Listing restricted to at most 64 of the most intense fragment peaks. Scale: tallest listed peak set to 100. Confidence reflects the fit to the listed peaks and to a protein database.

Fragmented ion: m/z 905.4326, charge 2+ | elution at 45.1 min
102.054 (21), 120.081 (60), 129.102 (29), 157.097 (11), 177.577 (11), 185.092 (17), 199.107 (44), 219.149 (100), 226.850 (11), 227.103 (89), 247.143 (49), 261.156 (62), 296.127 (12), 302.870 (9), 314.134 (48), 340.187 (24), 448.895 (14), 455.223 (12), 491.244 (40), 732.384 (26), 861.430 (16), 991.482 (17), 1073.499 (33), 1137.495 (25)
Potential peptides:
1. VFSPEIM(ox)EELQTENK | high, 90%
Calculated monoisotopic mass: 1808.8502 Da
Cleavages seen: 6 of 14
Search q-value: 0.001
Protein: Oligoendopeptidase F (TPE_0617, S5ZYI4)
Position in protein: 134-148
Measured neutral mass: 1808.851 Da
Interpreted peaks: Imm-E (102.054), Imm-F (120.081), y1-H2O (129.102), int. SP-CO (157.097), int. SP (185.092), int. PE-CO (199.107), a2 (219.149), int. PE (227.103), b2 (247.143), y2 (261.156), int. SPE (314.134), int. PEI (340.187), y4 (491.244), y6 (732.384), y7 (861.430), y9 (1137.495)

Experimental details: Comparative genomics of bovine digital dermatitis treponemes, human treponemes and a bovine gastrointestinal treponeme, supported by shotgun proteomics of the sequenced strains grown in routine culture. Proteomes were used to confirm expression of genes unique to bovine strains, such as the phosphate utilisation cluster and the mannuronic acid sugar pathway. Sample conditions: organism: Treponema pedis; material: cell pellet. Digestion of the proteins employed trypsin. The data come from Q Exactive.